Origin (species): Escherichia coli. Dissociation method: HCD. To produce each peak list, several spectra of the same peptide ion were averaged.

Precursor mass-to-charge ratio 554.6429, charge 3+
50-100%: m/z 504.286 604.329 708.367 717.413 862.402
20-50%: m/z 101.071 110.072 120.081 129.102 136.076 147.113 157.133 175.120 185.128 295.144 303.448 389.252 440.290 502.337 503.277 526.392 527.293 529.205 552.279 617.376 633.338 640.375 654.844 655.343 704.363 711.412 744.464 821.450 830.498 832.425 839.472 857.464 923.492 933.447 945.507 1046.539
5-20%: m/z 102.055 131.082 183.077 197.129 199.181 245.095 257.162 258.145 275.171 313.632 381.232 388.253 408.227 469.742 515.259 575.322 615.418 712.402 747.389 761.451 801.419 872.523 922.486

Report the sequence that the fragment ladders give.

The precursor, m/z 554.6429 with charge state 3+, has neutral mass 1660.907 Da.

y-ion ladder, read starting at the C-terminus, from H2O plus a proton (19.018):
y1 147.113: +128.095 = K
y2 275.171: +128.058 = Q
y3 388.253: +113.082 = L/I
y4 503.277: +115.024 = D
y5 604.329: +101.052 = T
y6 717.413: +113.084 = L/I
y7 830.498: +113.085 = L/I
End of the y ladder to MH+: 831.42 = a gap, left open

Beginning at a proton (1.007), read the b ions from the N-terminus:
b? 575.322: +574.315 = a gap, left open
b? 704.363: +129.041 = E
b? 832.425: +128.062 = Q
b? 945.507: +113.082 = L/I

Reading, N- to C-terminus: [574.315]EQLLTDLQK (unresolved stretches are given as masses). I and L are not distinguished.

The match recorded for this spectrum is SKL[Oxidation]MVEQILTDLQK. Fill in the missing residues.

SKL[Oxidation]MV weighs 574.315, for the gap of 574.315.
The whole peptide comes to 1660.907 Da, against 1660.907 measured.

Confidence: 0.99
Ion assignments:
y(5) 604.33
y(6) 717.41
immonium Q 101.07
b(7) 832.43
y(1)-H2O 129.10
b(8) 945.51
y(7) 830.50
y(1) 147.11
y(4) 503.28
b(6) 704.36
immonium E 102.06
b(5) 575.32
y(3) 388.25
y(2)-NH3 258.15
y(2) 275.17
y(2)-H2O 257.16